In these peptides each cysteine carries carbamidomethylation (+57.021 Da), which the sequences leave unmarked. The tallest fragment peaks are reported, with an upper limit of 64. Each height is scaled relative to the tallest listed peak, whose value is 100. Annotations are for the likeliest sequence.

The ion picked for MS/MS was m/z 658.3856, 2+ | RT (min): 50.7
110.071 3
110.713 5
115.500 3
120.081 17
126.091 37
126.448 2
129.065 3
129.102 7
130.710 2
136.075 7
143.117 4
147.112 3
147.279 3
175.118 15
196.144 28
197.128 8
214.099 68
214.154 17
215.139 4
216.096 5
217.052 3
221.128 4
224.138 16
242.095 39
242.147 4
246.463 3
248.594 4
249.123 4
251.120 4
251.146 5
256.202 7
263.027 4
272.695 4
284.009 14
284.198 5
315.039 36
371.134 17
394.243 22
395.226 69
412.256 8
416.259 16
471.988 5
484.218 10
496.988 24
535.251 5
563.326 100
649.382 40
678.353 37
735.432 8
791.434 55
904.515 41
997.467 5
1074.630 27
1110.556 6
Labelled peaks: {"175.118": "y1", "416.259": "y4", "563.326": "y5", "678.353": "y6", "791.434": "y7", "904.515": "y8", "1074.630": "y9", "242.147": "b2", "412.256": "b3", "224.138": "b2-H2O", "394.243": "b3-H2O", "395.226": "b3-NH3", "735.432": "b6-H2O", "214.154": "a2", "649.382": "precursor-H2O²⁺", "256.202": "int(IK[+42.0106]-CO)", "284.198": "int(IK[+42.0106])", "120.081": "Imm-F", "126.091": "Imm-K(ac)-NH3", "143.117": "Imm-K(ac)"}
Peptide call: QIK[+42.0106]IIDFGLAR (0.99)
PTMs: acetylation on K3
Elemental formula: C61H102N16O16
Theoretical neutral mass: 1314.7660 Da
Share of listed intensity explained: 61%
Bonds covered: 7 of 10
Order not shown by the fragments: Q1-I2, G8-A10

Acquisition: The origin of the sample is Homo sapiens. Fragmentation mode: HCD.